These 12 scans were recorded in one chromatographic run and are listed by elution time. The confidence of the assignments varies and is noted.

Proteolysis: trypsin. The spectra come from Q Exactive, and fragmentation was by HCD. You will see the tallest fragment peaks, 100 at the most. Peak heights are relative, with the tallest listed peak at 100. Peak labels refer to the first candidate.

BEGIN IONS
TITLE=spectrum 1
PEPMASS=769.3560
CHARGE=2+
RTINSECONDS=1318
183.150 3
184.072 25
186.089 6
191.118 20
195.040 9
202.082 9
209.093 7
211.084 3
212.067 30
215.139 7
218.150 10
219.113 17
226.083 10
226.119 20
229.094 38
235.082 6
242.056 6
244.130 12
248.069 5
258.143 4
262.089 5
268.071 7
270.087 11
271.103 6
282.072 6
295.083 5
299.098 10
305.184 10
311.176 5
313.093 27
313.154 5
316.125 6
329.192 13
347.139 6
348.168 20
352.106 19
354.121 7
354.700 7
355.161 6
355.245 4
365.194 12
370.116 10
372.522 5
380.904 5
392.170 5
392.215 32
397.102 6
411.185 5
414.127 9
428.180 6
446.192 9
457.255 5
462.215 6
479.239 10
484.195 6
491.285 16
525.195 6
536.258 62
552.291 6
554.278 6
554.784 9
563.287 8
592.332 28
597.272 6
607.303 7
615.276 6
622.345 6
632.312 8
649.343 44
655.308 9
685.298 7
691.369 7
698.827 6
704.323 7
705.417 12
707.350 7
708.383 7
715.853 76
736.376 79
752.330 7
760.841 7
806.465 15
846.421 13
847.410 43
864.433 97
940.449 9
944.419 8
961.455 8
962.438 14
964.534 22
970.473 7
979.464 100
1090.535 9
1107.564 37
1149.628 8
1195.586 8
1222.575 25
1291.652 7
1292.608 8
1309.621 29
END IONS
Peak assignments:
184.072 → int. NS-H2O
202.082 → int. NS
211.084 → b2-H2O
212.067 → b2-NH3
229.094 → b2
244.130 → int. DK
258.143 → int. SLG
299.098 → b3-NH3
316.125 → b3
348.168 → y2-NH3
365.194 → y2
414.127 → b4-NH3
446.192 → int. SDKD
462.215 → y3-NH3
479.239 → y3
536.258 → y4
554.278 → y9++
632.312 → y5-NH3
649.343 → y5
655.308 → y11++
736.376 → y6
760.841 → prec-NH3++
846.421 → y7-H2O
847.410 → y7-NH3
864.433 → y7
961.455 → y8-H2O
962.438 → y8-NH3
979.464 → y8
1090.535 → y9-NH3
1107.564 → y9
1222.575 → y10
1292.608 → y11-NH3
1309.621 → y11
Sequence: NNSDKDQSLGNW[Trp->Kynurenin]R
How sure: fairly confident, 90%
Calculated mass: 1536.6917 Da | Error: +3.7 ppm | Cleavages seen: 10 of 12 | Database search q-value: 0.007 | Source protein: Lamin-B2 (LMNB2, Q03252) | Position in protein: 490-502 | Precursor neutral mass: 1536.697 Da

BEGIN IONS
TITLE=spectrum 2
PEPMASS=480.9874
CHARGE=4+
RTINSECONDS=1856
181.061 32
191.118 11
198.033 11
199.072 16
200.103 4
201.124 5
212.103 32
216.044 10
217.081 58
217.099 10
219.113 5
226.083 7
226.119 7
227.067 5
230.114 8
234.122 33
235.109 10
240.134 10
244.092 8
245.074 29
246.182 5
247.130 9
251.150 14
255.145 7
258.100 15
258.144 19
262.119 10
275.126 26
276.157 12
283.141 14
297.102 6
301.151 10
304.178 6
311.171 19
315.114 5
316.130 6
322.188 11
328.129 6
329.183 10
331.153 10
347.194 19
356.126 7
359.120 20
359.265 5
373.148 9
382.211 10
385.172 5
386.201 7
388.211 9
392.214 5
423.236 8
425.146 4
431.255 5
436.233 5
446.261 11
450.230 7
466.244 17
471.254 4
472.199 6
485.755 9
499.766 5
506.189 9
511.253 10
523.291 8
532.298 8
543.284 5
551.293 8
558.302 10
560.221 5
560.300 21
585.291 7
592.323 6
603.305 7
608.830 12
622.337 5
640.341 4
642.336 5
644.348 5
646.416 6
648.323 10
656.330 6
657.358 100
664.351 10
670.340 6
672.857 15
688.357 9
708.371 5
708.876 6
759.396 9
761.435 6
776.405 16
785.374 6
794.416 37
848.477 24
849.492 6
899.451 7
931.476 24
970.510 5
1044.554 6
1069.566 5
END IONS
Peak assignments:
200.103 → int. AGA
212.103 → int. GAT-H2O
226.083 → b2-H2O
227.067 → b2-NH3
230.114 → int. GAT
244.092 → b2
258.144 → y2-H2O
276.157 → y2
301.151 → int. AGAT
311.171 → int. PNV
322.188 → int. AIH
329.183 → y6++
347.194 → y3
359.120 → b3
382.211 → int. PNVA
388.211 → int. IHH
423.236 → int. TAIH
446.261 → y4
466.244 → y8++
506.189 → b4
511.253 → int. PNVAE
543.284 → y5-NH3
558.302 → y10++
560.300 → y5
608.830 → y11++
640.341 → y6-NH3
644.348 → y12++
657.358 → y6
664.351 → y13-NH3++
672.857 → y13++
708.371 → y14++
708.876 → y14++ isotope
776.405 → y7-H2O
794.416 → y7
931.476 → y8
1044.554 → y9
Sequence: DQN[Deamidated]FAGATAIHHPNVAEK
How sure: leaning, 75%
Competing matches: DQ[Deamidated]NFAGATAIHHPNVAEK (doubtful, 20%)
Source protein: Lysyl endopeptidase (Q7M135) | Position in protein: 138-155 | Precursor neutral mass: 1919.920 Da

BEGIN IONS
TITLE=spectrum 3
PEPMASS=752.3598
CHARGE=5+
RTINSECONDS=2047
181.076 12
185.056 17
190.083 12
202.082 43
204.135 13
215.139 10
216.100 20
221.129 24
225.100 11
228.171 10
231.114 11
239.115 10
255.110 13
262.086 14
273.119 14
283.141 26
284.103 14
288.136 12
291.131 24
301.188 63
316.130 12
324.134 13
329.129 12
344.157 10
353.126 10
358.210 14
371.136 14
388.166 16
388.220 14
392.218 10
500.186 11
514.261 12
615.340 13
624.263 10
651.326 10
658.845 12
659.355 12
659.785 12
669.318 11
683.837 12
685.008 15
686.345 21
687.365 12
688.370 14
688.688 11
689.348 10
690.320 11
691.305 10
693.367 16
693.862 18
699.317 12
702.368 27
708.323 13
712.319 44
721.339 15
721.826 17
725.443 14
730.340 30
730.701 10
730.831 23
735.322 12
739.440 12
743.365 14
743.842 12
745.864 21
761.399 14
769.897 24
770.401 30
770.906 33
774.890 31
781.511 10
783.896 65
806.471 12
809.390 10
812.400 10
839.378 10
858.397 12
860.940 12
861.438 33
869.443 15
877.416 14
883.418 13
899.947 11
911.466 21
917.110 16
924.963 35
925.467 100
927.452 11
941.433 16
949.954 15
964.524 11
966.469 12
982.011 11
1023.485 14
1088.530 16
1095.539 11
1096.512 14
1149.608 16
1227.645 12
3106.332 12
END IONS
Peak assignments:
215.139 → b2
669.318 → y6-NH3
686.345 → y6
689.348 → b13-H2O++
743.365 → y7
858.397 → y8
911.466 → b8
966.469 → b17++
1096.512 → b19++
Sequence: TLEVEIEPGVRDGM[Oxidation]EYPFIGEGEPHVDGEPGDLR with an M+3 precursor
How sure: doubtful, 35%
Competing matches: TLEVEIEP[Oxidation]GVRDGMEYPFIGEGEPHVDGEPGDLR with an M+3 precursor (doubtful, 15%)
Precursor neutral mass: 3756.763 Da (M+3 peak)

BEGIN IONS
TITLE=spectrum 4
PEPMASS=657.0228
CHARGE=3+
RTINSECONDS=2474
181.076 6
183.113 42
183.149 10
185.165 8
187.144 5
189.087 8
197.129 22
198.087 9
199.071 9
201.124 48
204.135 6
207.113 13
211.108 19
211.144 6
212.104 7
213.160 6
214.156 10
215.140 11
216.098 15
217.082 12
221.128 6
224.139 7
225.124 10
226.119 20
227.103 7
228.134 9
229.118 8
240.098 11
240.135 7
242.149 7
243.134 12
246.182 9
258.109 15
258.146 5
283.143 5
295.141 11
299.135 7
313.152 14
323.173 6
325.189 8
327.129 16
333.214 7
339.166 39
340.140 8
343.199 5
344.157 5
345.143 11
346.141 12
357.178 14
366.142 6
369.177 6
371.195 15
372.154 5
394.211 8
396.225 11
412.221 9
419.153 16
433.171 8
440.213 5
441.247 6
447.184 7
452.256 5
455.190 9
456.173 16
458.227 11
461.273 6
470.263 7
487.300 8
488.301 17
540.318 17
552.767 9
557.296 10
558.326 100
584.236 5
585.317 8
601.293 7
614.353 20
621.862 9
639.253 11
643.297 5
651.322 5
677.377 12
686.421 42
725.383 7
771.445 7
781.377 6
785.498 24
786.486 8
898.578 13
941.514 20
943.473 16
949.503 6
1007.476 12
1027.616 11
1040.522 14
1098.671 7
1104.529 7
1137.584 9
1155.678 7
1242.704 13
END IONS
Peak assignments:
198.087 → int. SGA-H2O
201.124 → a2
211.108 → b2-H2O
216.098 → int. SGA
226.119 → int. PGA
229.118 → b2
240.098 → int. GAE-H2O
240.135 → int. ASV-H2O
246.182 → y2
258.109 → int. GAE
258.146 → int. ASV
313.152 → int. PGAS
327.129 → int. QQ[Deamidated]S-H2O
333.214 → y3
339.166 → b3-H2O
345.143 → int. QQ[Deamidated]S
357.178 → b3
371.195 → int. LQQ[Deamidated]
412.221 → int. PGASV
452.256 → b4-H2O
458.227 → int. LQQ[Deamidated]S
461.273 → y5
470.263 → b4
540.318 → y6-H2O
558.326 → y6
621.862 → y13++
677.377 → y14-H2O++
686.421 → y7
785.498 → y8
898.578 → y9
1027.616 → y10
1155.678 → y12
1242.704 → y13
Sequence: Q[Deamidated]VQLQQ[Deamidated]SGAELVKPGASVK
How sure: tentative, 50%
Competing matches: Q[Deamidated]VQLQ[Deamidated]QSGAELVKPGASVK (tentative, 45%)
Precursor neutral mass: 1968.047 Da

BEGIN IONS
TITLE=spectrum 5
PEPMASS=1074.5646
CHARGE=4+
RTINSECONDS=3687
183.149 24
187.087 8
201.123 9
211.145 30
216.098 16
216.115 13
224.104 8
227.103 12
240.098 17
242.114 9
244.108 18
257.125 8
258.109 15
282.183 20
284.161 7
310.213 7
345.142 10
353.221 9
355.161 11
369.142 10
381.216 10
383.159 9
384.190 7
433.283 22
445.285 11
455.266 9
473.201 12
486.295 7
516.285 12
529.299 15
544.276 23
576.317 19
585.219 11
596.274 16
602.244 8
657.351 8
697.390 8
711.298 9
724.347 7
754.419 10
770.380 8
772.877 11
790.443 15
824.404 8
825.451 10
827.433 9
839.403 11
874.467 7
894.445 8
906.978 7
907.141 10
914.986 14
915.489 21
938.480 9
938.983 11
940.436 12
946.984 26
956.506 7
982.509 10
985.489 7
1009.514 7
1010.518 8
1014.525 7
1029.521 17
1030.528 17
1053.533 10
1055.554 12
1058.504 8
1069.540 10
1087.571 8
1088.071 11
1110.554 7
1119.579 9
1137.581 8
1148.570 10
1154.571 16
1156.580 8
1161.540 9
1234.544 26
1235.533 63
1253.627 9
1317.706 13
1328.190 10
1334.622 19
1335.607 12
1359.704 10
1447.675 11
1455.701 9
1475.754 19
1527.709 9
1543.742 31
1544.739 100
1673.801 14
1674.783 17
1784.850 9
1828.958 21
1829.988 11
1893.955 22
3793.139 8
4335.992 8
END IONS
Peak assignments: -
Sequence: no peptide assigned
Precursor neutral mass: 4294.229 Da

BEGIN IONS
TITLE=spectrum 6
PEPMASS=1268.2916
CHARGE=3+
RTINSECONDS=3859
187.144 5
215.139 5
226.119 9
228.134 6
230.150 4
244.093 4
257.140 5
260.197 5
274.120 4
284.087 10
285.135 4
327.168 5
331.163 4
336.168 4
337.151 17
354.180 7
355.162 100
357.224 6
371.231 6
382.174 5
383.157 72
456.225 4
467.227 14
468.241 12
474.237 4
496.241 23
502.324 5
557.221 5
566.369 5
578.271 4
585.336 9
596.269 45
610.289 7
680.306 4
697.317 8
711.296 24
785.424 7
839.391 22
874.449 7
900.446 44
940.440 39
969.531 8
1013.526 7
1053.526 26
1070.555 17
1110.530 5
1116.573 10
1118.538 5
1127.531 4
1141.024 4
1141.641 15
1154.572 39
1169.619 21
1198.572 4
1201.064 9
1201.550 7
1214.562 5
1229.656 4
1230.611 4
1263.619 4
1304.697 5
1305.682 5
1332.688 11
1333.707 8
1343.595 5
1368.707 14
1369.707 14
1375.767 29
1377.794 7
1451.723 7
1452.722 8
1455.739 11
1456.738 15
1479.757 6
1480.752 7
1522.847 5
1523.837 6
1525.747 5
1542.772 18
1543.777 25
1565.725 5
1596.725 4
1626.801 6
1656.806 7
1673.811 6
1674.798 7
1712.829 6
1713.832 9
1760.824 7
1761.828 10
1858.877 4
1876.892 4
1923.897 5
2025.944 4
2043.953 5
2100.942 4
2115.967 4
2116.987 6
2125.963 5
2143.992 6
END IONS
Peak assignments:
260.197 → y2
327.168 → int. PQT
357.224 → b3
371.231 → y3-H2O
474.237 → int. FPQT
502.324 → y4
585.336 → b5
785.424 → b7
900.446 → b8
1013.526 → b9
1053.526 → b10-NH3
1070.555 → b10
1141.024 → b19++
1154.572 → y20++
1169.619 → b11
1214.562 → b20++
1304.697 → a12
1332.688 → b12
1375.767 → y13
1522.847 → y14
1565.725 → y27-NH3++
2025.944 → b17-NH3
2125.963 → b18-H2O
2143.992 → b18
Sequence: ISRVEAEDLGVYYC[Carbamidomethyl]W[Oxidation]QGTHFPQTFGGGTKLEIK
How sure: doubtful, 35%
Precursor neutral mass: 3801.853 Da

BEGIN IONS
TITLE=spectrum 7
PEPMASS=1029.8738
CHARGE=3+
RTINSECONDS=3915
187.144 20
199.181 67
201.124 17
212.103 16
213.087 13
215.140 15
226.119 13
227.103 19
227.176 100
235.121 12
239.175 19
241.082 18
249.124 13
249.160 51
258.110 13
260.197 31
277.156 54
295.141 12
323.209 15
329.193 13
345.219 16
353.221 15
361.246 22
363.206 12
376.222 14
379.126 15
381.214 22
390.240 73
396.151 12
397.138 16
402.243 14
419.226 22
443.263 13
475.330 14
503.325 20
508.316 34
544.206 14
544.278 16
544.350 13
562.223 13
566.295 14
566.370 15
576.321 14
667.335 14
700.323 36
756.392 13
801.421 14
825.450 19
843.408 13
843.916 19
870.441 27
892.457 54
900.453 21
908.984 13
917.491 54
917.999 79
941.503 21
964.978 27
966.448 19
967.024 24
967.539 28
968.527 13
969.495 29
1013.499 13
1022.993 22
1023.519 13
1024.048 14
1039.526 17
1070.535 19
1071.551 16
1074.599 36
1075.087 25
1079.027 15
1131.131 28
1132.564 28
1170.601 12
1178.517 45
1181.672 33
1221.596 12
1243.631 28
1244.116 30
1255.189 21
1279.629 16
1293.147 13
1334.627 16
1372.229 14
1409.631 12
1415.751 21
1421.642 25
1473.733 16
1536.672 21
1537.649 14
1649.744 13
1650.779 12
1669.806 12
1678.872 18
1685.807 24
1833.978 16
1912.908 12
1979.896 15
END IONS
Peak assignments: -
Sequence: unknown
Precursor neutral mass: 3086.600 Da

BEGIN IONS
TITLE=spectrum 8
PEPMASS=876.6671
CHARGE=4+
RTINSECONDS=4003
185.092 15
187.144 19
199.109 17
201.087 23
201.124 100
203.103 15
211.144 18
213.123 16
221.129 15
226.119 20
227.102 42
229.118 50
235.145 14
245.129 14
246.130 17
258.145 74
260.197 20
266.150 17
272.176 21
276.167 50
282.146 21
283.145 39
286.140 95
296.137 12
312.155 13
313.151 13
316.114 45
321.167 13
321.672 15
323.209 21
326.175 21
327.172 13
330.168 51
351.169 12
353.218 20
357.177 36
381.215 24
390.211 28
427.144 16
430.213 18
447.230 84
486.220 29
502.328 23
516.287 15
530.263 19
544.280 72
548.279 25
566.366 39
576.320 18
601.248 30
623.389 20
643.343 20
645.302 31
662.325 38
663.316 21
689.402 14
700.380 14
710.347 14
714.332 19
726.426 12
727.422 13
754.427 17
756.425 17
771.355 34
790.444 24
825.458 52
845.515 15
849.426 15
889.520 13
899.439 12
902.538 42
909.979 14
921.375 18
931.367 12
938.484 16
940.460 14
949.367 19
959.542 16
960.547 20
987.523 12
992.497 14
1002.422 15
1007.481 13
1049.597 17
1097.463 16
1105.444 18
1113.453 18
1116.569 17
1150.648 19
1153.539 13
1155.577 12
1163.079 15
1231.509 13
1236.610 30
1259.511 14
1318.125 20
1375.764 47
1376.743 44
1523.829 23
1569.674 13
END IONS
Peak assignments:
201.124 → a2
229.118 → b2
260.197 → y2
282.146 → b3-H2O
502.328 → y4
714.332 → b7
845.515 → y8
902.538 → y9
938.484 → y17++
1049.597 → y10
1150.648 → y11
1153.539 → b10
1376.743 → y13
1523.829 → y14
Sequence: VEAEDLGIYYC[Carbamidomethyl]WQ[Deamidated]NTHFPQ[Deamidated]TFGGGTKLEIK
How sure: doubtful, 35%
Competing matches: VEAEDLGIYYC[Carbamidomethyl]WQNTHFPQ[Deamidated]TFGGGTKLEIK with an M+1 precursor (doubtful, 20%); VEAEDLGIYYC[Carbamidomethyl]WQ[Deamidated]N[Deamidated]THFPQTFGGGTKLEIK (doubtful, 20%); VEAEDLGIYYC[Carbamidomethyl]WQN[Deamidated]THFPQ[Deamidated]TFGGGTKLEIK (doubtful, 5%)
Precursor neutral mass: 3502.639 Da

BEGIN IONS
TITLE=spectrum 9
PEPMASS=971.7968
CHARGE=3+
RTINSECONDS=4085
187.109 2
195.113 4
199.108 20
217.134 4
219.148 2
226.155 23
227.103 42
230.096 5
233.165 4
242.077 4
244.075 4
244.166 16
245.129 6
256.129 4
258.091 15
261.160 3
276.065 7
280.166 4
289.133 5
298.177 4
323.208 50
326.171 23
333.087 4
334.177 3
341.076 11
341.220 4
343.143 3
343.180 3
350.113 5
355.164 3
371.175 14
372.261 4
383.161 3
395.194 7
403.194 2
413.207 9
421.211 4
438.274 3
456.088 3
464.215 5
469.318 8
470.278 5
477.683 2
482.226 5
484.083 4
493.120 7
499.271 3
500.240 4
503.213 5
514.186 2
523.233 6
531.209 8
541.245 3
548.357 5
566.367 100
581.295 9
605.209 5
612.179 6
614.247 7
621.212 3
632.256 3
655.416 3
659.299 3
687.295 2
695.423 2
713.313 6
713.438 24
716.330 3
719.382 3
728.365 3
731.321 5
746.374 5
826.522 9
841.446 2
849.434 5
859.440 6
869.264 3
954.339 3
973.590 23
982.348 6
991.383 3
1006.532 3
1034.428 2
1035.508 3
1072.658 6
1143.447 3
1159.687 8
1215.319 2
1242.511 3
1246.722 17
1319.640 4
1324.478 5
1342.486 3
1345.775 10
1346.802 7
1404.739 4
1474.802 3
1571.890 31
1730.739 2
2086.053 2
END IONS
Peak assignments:
226.155 → y2-H2O
244.166 → y2
276.065 → b2
280.166 → int. TVP-H2O
298.177 → int. TVP
323.208 → int. PPK
326.171 → int. VPE
333.087 → b3
334.177 → int. SVF
372.261 → y3
413.207 → int. PEVS
421.211 → int. SSVF
469.318 → y4
470.278 → int. FPPK
493.120 → b4
500.240 → int. PEVSS
566.367 → y5
621.212 → b5
713.438 → y6
826.522 → y7
869.264 → b7
973.590 → y8
982.348 → b8
1072.658 → y9
1159.687 → y10
1246.722 → y11
1319.640 → y23++
1324.478 → b11-H2O
1342.486 → b11
1345.775 → y12
1571.890 → y14
Sequence: DC[Carbamidomethyl]GC[Carbamidomethyl]KPC[Trioxidation]IC[Carbamidomethyl]TVPEVSSVFIFPPKPK
How sure: fairly confident, 85%
Calculated mass: 2912.3581 Da | Error: +3.6 ppm | Cleavages seen: 18 of 24 | Precursor neutral mass: 2912.369 Da

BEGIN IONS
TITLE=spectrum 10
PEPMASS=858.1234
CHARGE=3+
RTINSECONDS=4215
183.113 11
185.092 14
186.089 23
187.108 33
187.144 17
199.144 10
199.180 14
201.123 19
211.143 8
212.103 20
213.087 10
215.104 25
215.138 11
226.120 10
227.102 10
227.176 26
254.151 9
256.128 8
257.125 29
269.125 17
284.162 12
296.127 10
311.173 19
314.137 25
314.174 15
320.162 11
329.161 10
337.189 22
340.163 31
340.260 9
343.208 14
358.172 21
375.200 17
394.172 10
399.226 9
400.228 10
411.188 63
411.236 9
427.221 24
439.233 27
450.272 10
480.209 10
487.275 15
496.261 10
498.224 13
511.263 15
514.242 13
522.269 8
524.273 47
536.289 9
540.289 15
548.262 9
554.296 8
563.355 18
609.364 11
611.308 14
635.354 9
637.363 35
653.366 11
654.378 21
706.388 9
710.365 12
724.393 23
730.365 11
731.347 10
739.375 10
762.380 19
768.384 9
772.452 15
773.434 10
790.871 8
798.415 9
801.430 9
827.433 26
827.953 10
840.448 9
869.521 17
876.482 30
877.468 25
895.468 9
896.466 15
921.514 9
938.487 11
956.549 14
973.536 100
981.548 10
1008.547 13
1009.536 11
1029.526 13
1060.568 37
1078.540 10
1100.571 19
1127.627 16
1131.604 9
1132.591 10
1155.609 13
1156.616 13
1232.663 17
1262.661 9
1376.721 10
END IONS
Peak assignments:
256.128 → int. ASP
257.125 → b3
314.137 → int. PTD
320.162 → y2-NH3
329.161 → int. WAA
337.189 → y2
340.163 → b4-H2O
358.172 → b4
411.188 → int. PPTD
427.221 → int. PTDL
439.233 → b5-H2O
450.272 → y3
487.275 → y8++
522.269 → y9-NH3++
524.273 → int. PPTDL
563.355 → y4
653.366 → b7-H2O
876.482 → y7
973.536 → y8
1060.568 → y9
1131.604 → y10
1232.663 → y11
Sequence: AGQTVTIWAANAGVTASPPTDLIW[Trp->Kynurenin]K
How sure: tentative, 40%
Precursor neutral mass: 2571.348 Da

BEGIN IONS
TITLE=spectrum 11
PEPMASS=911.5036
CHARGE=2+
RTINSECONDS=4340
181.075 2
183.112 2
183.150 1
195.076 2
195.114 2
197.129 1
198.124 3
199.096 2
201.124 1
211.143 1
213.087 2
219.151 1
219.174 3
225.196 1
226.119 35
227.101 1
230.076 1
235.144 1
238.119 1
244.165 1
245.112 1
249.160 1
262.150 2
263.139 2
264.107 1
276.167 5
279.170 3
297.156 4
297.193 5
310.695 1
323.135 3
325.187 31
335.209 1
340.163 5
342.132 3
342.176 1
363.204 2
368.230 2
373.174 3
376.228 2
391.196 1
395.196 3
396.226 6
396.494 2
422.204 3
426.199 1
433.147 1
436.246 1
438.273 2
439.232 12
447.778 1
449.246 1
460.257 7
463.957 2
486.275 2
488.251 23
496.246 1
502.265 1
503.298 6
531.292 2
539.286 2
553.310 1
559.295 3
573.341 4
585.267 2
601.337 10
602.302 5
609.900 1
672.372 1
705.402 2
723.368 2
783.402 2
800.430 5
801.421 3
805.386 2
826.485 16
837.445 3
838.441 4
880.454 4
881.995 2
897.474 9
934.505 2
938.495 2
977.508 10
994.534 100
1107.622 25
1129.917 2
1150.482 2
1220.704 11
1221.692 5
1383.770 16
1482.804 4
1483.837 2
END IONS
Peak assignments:
183.112 → int. LS-H2O
195.114 → int. PP
198.124 → int. PQ-CO
201.124 → int. LS
226.119 → int. PQ
235.144 → int. VY-CO
262.150 → y2
263.139 → int. VY
323.135 → b3-NH3
325.187 → int. PQV
340.163 → b3
363.204 → int. PPPA
391.196 → int. QVY
395.196 → int. PPAE
422.204 → b4-NH3
426.199 → int. PAEQ
439.232 → b4
449.246 → y8++
486.275 → y4-NH3
488.251 → int. PQVY
503.298 → y4
539.286 → int. PAEQL
585.267 → b5-NH3
601.337 → int. PQVYI
602.302 → b5
783.402 → y7-NH3
800.430 → y7
880.454 → y8-NH3
897.474 → y8
977.508 → y9-NH3
994.534 → y9
1107.622 → y10
1220.704 → y11
1383.770 → y12
Sequence: [Carbamyl]-APQVYILPPPAEQLSR
How sure: fairly confident, 90%
Calculated mass: 1820.9785 Da | Error: +7.8 ppm | Cleavages seen: 9 of 15 | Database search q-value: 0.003 | Precursor neutral mass: 1820.993 Da

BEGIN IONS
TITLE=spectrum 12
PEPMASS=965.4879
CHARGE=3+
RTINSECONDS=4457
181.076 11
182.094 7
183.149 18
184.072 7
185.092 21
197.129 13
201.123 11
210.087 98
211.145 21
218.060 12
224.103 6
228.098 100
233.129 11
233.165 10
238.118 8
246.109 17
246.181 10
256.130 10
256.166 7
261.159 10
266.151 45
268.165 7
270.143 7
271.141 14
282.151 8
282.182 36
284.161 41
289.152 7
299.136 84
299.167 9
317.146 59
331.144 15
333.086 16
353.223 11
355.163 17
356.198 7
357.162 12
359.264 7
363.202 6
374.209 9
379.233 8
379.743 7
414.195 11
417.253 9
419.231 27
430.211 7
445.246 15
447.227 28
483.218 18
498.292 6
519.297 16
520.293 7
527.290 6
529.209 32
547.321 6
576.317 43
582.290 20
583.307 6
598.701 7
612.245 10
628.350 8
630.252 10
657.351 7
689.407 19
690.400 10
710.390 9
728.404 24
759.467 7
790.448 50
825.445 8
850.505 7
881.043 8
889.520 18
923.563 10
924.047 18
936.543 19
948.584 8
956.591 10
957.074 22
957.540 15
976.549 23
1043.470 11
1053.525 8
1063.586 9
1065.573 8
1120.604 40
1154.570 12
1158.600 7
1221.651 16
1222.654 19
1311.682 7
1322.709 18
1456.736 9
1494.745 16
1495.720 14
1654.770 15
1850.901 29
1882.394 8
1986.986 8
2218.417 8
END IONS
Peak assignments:
228.098 → b2-H2O
238.118 → int. APS-H2O
246.109 → b2
246.181 → y2
256.130 → int. APS
266.151 → int. PSV-H2O
268.165 → int. APV
270.143 → int. TAP
282.182 → int. PLA
284.161 → int. PSV
289.152 → a3
299.136 → b3-H2O
317.146 → b3
331.144 → int. LGC[Carbamidomethyl]
333.086 → int. C[Carbamidomethyl]GD
357.162 → int. PVC[Carbamidomethyl]
359.264 → y3
374.209 → int. YPL
379.233 → int. PLAP
414.195 → b4
430.211 → int. GC[Carbamidomethyl]LV
445.246 → int. YPLA
447.227 → int. PSVY
483.218 → b5-H2O
519.297 → y4
529.209 → int. PVC[Carbamidomethyl]GD
576.317 → y5
582.290 → b6-H2O
630.252 → int. PVC[Carbamidomethyl]GDT
689.407 → y6
790.448 → y7
889.520 → y8
976.549 → y9
1063.586 → y10
1120.604 → y11
1221.651 → y12
1222.654 → b12-H2O
1322.709 → y13
1494.745 → y15
1654.770 → y16
1850.901 → y18
Sequence: [Carbamyl]-TTAPSVYPLAPVC[Carbamidomethyl]GDTTGSSVTLGC[Carbamidomethyl]LVK
How sure: fairly confident, 90%
Calculated mass: 2893.4201 Da | Error: +7.5 ppm | Cleavages seen: 18 of 27 | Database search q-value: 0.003 | Precursor neutral mass: 2893.442 Da